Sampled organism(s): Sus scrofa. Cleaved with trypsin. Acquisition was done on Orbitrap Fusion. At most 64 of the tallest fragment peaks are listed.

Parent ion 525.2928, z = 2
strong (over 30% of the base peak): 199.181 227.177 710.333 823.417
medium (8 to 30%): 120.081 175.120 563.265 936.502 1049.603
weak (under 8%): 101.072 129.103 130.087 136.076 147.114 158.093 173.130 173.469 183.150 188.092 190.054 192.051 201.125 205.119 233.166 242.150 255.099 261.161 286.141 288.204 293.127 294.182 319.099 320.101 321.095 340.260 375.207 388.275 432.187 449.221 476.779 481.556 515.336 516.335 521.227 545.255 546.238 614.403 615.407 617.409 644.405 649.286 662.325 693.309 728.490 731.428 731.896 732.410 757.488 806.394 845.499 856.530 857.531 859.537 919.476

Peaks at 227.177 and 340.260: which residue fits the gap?
Peak-to-peak difference 113.083; matches leucine or isoleucine (L/I), residue mass 113.084.

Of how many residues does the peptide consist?
8 residues.

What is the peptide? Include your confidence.
1) ILLFNC[Carboxymethyl]LR | 99%

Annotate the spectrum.
y1 (175.120), y2 (288.204), y3 (449.221), y4 (563.265), y5 (710.333), y6 (823.417), y7 (936.502), b2 (227.177), b3 (340.260), y1-NH3 (158.093), y4-H2O (545.255), y4-NH3 (546.238), y5-NH3 (693.309), y6-NH3 (806.394), y7-NH3 (919.476), a2 (199.181), internal LF-CO (233.166), internal LF (261.161), internal LFN (375.207), imm F (120.081)

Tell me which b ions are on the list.
b2 and b3.

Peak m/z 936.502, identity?
Ion: y7. m/z: 936.502. Corresponds to the last 7 residues (LLFNCLR), charge 1+.

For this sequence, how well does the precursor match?
Compared with the calculated m/z (525.2942), the error amounts to -2.8 ppm.

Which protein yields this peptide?
Sushi domain-containing protein (CD55, A0A8D1VVP0), residues 703 to 710.